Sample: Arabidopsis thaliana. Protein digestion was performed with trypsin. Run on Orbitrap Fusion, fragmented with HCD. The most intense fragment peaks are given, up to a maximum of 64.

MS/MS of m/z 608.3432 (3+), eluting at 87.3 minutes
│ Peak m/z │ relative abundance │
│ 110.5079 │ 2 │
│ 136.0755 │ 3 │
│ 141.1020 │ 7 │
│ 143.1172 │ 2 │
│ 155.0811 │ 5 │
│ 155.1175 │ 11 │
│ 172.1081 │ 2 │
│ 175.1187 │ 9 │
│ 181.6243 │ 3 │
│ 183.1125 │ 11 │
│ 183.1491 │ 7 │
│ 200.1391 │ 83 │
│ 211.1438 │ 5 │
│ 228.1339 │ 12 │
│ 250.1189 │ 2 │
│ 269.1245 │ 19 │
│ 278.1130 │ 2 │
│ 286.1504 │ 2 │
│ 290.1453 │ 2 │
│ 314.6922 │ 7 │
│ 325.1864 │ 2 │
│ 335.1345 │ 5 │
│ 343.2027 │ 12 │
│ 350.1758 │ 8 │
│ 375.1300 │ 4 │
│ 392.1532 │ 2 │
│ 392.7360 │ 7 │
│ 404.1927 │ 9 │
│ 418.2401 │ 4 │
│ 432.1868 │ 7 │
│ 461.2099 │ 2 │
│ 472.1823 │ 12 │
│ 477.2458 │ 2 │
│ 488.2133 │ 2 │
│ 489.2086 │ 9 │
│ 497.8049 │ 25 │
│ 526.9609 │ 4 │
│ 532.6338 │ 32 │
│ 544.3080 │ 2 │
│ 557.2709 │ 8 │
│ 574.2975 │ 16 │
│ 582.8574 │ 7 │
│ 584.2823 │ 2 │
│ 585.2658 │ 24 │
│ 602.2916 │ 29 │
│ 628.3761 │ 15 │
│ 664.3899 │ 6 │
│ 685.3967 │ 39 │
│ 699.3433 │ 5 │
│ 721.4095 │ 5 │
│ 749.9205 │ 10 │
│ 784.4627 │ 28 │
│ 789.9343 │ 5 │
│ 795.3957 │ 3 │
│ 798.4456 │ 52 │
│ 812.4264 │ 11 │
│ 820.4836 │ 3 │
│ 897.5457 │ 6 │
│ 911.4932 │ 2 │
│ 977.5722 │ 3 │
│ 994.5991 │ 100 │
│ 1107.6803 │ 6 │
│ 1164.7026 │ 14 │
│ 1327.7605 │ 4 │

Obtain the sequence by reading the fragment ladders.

Precursor m/z = 608.3432, charge = 3+, neutral mass = 1822.008 Da.

The y series goes from the C-terminus, and its starting value is water plus a proton (19.018):
y1 175.1187: +156.1009 = R
y2 290.1453: +115.0266 = D
y3 418.2401: +128.0948 = K
y5 628.3761: +210.1360 = a gap that fits L/I + P (order open)
y6 685.3967: +57.0206 = G
y7 784.4627: +99.0660 = V
y8 897.5457: +113.0830 = L/I
y9 994.5991: +97.0534 = P
y10 1107.6803: +113.0812 = L/I
y11 1164.7026: +57.0223 = G
y12 1327.7605: +163.0579 = Y
What remains between the final y ion and the whole peptide (MH+)? 495.25 = an unresolved gap

b ions: N-terminus first, starting mass one proton (1.007):
b2 228.1339: +227.1266 = a gap that fits A + R, or L/I + N, or Q + V (order open)
b3 325.1864: +97.0525 = P

The complement of y 1327.7605 lies 171.08 from b 325.1864: a gap that fits G + N (order open)

Result: [gap 227.1266]P[gap 171.08]YGLPLVG[gap 210.1360]KDR, incomplete where a mass is shown. I and L are not distinguished.

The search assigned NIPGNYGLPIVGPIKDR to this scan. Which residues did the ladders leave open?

NI weighs 227.127, for the gap of 227.1266.
GN weighs 171.064, for the gap of 171.08.
PI weighs 210.137, for the gap of 210.1360.
Total: 1822.010 Da calculated, 1822.008 Da from the precursor.

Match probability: 99%
Peak identities: 136.08 immonium Y, 155.08 int. PG, 175.12 y1, 183.15 int. IP-28, 200.14 a2, 211.14 int. IP, 228.13 b2, 250.12 int. NY-28, 269.12 int. PGN, 278.11 int. NY, 290.15 y2, 314.69 y5^2, 325.19 b3, 335.13 int. GNY, 343.20 y6^2, 392.15 int. GNYG, 392.74 y7^2, 418.24 y3, 432.19 int. PGNY, 489.21 int. PGNYG, 497.80 y9^2, 532.63 y15^3, 582.86 y11^2, 602.29 int. PGNYGL, 628.38 y5, 664.39 y12^2, 685.40 y6, 721.41 y13^2, 749.92 y14^2, 784.46 y7, 789.93 y15-17^2, 798.45 y15^2, 897.55 y8, 977.57 y9-17, 994.60 y9, 1107.68 y10, 1164.70 y11, 1327.76 y12